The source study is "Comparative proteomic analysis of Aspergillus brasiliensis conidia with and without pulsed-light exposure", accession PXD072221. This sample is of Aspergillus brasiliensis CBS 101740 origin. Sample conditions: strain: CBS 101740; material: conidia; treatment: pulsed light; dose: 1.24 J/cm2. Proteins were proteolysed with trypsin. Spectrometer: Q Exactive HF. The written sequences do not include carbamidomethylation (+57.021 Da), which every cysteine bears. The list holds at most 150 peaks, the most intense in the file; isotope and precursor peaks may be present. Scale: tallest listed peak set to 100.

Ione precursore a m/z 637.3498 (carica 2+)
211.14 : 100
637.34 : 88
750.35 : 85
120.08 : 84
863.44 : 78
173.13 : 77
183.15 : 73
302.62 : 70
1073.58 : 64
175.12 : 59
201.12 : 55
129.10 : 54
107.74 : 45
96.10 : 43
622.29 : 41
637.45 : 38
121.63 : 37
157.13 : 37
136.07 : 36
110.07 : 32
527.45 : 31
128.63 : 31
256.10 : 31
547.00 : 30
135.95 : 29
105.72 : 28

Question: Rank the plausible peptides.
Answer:
- TVPLIQTMQSR | secure

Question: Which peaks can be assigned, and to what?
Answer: y1 = 175.12 | y5 = 622.29 | y6 = 750.35 | y7 = 863.44 | y9 = 1073.58 | b2 = 201.12 | a2 = 173.13